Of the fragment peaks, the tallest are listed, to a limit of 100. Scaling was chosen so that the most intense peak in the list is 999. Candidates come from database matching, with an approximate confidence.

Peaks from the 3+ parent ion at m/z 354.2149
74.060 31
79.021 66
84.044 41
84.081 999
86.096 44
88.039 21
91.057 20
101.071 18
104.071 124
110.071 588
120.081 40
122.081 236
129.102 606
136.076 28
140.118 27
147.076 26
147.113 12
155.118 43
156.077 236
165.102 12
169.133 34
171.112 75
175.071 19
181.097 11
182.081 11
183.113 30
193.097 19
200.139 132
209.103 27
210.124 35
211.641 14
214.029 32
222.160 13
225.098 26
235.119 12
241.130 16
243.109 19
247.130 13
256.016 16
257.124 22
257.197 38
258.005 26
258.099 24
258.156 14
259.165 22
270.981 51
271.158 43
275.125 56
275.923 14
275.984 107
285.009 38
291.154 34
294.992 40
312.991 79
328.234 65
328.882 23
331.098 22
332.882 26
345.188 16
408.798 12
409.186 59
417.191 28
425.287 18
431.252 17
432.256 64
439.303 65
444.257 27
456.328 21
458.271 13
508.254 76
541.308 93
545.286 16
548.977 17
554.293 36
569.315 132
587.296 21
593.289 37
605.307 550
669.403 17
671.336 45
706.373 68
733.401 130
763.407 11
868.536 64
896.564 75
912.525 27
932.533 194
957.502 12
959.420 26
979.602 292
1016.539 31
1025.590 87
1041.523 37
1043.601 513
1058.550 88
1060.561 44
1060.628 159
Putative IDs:
* KAKKPVRSM(+15.99) - 0.99
Elemental formula: C45H85N15O12S; Calculated monoisotopic mass: 1059.6223 Da; Matched intensity: 36%; Bond coverage: 6 of 8; Protein: Signal recognition particle receptor subunit alpha (SRPRA, P08240)
Peak identities: 84.081 immonium K-NH3 | 183.113 b2-NH3+ | 200.139 b2+ | 328.234 b3+ | 332.882 precursor-CH4SO+++ | 345.188 y3-CH4SO+ | 409.186 y3+ | 431.252 y7++ | 439.303 b4-NH3+ | 444.257 y4-CH4SO+ | 456.328 b4+ | 508.254 y4+ | 541.308 y5-CH4SO+ | 587.296 y5-H2O+ | 605.307 y5+ | 669.403 y6-CH4SO+ | 733.401 y6+ | 868.536 y8-CH4SO+ | 932.533 y8+ | 1060.628 precursor+

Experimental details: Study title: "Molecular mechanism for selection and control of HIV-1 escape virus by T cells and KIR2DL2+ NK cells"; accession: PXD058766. The study covers Homo sapiens and Human immunodeficiency virus 1. Sample conditions: strain: CD4.221-C*12:02; material: B lymphoblastoid cells; treatment: HIV-1 NL4-3 PolV472A infection; genotype: virus Pol V472A mutant; time: 3 days post infection; extract: HLA class I peptides (W6/32 immunoprecipitation); fraction: odd fraction pool. Data were acquired on peptides that had not been treated with a protease. The instrument in this experiment was Q Exactive HF.